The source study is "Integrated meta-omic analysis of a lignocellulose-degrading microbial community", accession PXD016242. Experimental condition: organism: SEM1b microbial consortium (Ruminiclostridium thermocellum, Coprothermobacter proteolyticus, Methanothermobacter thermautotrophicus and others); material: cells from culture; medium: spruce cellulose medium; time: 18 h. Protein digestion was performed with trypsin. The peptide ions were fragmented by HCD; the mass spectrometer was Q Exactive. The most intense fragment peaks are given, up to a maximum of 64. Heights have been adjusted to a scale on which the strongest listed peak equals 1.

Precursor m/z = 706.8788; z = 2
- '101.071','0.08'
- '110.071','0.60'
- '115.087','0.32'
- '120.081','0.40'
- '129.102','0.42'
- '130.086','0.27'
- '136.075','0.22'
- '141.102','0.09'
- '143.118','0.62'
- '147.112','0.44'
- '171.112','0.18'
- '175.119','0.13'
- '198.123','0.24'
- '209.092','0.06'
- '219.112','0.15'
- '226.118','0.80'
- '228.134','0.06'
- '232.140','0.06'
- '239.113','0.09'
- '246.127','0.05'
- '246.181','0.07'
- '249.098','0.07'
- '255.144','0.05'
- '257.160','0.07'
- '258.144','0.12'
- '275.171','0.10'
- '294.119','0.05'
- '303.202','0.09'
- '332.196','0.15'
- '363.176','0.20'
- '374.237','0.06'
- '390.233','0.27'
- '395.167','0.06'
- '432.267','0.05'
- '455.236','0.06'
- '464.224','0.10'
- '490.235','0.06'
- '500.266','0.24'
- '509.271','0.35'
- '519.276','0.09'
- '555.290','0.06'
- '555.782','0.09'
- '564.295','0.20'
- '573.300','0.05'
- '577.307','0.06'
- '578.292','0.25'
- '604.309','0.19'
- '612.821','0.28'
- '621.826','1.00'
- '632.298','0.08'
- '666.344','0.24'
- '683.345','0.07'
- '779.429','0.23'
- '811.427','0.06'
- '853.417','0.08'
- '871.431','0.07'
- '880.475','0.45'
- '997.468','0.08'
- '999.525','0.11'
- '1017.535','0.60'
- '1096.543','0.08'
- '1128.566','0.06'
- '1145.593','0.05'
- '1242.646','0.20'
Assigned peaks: y1 +K at 147.112, y2 +V at 246.181, y3 +G at 303.202, y4 +S at 390.233, y5 +E at 519.276, y6 +F at 666.344, y7 +I at 779.429, y8 +T at 880.475, y9 +H at 1017.535, y9 2+ at 509.271, y10 +Q at 1145.593, y10 2+ at 573.300, y11 +P at 1242.646, y11 2+ at 621.826, b2 +AV at 171.112, b10 2+ at 555.782, y1-H2O at 129.102, y1-NH3 at 130.086, y9-H2O at 999.525, y9-H2O 2+ at 500.266, y10-NH3 at 1128.566, y10-H2O 2+ at 564.295, y11-H2O 2+ at 612.821, a2 at 143.118, int. PQ-CO at 198.123, int. PQ at 226.118, int. HT at 239.113, int. PQH at 363.176, int. PQHT at 464.224, int. PQHTI at 577.307, immonium Q at 101.071, immonium H at 110.071, immonium F at 120.081
Best hit: AVPQHTIFESGVK (99%)
Modified residues: none
Formula: C64H101N17O19
Theoretical neutral mass: 1411.7460 Da
Error: -2.1 ppm
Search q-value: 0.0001
Protein match: Tryptophan synthase beta chain 2 (trpB2, O27520)
Protein positions: 358-370
Organism: Methanothermobacter thermautotrophicus
Measured neutral mass: 1411.743 Da
Residues whose order the peaks leave open: A1-V2